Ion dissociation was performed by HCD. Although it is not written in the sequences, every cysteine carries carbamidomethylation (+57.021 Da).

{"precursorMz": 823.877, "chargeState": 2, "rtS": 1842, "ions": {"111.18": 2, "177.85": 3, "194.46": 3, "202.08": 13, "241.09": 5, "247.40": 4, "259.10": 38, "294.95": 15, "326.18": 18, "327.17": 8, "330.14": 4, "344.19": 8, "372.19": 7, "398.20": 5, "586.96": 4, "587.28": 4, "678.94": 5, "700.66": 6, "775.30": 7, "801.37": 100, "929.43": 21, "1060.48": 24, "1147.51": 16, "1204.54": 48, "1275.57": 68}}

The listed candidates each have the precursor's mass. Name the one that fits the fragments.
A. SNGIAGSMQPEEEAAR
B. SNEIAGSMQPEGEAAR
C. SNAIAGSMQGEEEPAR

A, which is SNGIAGSMQPEEEAAR. Totals of matched b and y ions: 10 for A, 1 for B and 1 for C.

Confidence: very strong, 99%
What each peak is: 801.37 -> y(7) | 1275.57 -> y(12) | 1204.54 -> y(11) | 259.10 -> b(3) | 1060.48 -> y(9) | 929.43 -> y(8) | 1147.51 -> y(10) | 202.08 -> b(2) | 344.19 -> a(4) | 372.19 -> b(4) | 241.09 -> b(3)-H2O | 587.28 -> b(7)